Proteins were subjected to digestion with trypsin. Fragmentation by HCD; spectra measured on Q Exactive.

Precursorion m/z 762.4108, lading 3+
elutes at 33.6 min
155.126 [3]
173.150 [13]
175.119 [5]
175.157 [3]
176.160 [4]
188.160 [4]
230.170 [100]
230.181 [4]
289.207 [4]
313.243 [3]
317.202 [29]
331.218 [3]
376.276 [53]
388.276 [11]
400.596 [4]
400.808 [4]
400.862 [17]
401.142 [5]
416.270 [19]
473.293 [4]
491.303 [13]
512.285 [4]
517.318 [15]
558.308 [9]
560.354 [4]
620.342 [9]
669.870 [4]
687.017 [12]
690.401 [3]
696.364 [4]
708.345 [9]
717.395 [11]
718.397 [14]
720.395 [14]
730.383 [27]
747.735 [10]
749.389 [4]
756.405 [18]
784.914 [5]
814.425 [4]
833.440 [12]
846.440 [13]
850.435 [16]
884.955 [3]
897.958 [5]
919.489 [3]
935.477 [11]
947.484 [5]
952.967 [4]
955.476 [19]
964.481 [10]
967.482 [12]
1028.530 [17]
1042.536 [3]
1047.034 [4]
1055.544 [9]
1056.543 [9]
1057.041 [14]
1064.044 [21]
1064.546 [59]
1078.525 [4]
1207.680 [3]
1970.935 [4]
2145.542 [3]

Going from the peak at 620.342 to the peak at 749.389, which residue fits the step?
Gap of 129.047 observed, consistent with residue mass 129.043 for glutamate (E).

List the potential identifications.
[+229.1629]-SVTAEETMK[+229.1629]TEEDK[+229.1629] (0.99)

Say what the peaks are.
230.170 = whole tag, 376.276 = y1, 317.202 = b1, 416.270 = b2, 955.476 = b13^2, 756.405 = p-H2O^3, 850.435 = y5, 517.318 = b3, 718.397 = b9^2, 720.395 = y8^2, 846.440 = b6, 491.303 = y2, 833.440 = b11^2, 388.276 = a2, 935.477 = y12^2, 717.395 = b5, 620.342 = y3, 784.914 = y9^2, 897.958 = b12^2, 947.484 = b7, 749.389 = y4, 669.870 = y7^2, 289.207 = a1, 1078.525 = b8, 473.293 = y2-H2O, 919.489 = a7, 884.955 = y11^2

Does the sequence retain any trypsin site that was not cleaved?
The count is 1, after K9.

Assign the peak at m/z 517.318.
m/z 517.318 represents b3, namely the first 3 residues (SVT), charge 1+.

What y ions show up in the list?
y1, y2, y3, y4, y5, y7, y8, y9, y11 and y12.